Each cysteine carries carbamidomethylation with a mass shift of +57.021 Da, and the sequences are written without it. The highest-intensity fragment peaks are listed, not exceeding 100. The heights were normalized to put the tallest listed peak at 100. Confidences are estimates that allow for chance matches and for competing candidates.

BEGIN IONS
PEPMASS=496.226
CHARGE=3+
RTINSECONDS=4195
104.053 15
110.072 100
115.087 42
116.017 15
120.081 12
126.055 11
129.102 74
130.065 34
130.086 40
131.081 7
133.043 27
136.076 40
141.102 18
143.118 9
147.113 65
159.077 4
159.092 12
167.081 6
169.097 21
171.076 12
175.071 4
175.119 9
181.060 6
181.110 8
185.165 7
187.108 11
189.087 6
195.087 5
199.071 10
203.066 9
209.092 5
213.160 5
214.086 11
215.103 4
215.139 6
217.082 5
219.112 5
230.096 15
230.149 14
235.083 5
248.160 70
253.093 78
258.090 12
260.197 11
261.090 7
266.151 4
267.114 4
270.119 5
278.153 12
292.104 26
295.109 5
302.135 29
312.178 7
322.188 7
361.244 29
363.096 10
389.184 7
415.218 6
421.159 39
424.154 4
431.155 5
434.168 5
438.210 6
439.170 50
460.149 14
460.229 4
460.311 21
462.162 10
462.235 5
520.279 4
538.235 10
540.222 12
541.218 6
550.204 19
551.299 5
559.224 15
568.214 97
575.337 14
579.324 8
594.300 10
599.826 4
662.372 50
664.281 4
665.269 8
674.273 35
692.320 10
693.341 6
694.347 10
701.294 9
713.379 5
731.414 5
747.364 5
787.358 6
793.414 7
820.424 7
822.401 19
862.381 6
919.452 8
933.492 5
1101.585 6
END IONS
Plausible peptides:
- HDWEPCSDVITK: 0.99
Modifications: only the fixed ones | Molecular formula: C64H95N17O22S | Backbone bonds with an ion: 10 of 11 | Residues the ladder does not order: H1-D2
Interpreted peaks: 110.072: immonium H, 568.214: b(4), 253.093: b(2), 129.102: y(1)-18, 248.160: y(2), 147.113: y(1), 439.170: b(3), 662.372: y(6), 130.086: y(1)-17, 421.159: b(3)-18, 302.135: internal-SDV, 361.244: y(3), 133.043: immonium C(cam), 460.311: y(4), 550.204: b(4)-18, 822.401: y(7), 230.096: internal-PC-28, 460.149: internal-PCSD, 575.337: y(5), 230.149: y(2)-18, 258.090: internal-PC, 540.222: a(4), 159.092: immonium W, 187.108: internal-DV-28, 462.162: internal-CSDV, 363.096: internal-CSD, 203.066: internal-SD, 919.452: y(8), 665.269: b(5), 185.165: internal-VI-28, 215.139: internal-IT, 415.218: internal-SDVI, 213.160: internal-VI, 431.155: internal-DWE, 235.083: b(2)-18, 175.071: internal-SD-28, 215.103: internal-DV, 460.229: y(8)^2+

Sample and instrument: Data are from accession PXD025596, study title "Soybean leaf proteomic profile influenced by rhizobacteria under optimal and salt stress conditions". The sample material stems from Glycine max. The sample: material: leaf; setting: growth chamber, vermiculite; time: 28 days after planting. Digestion protease: trypsin. Instrument of acquisition: Q Exactive HF.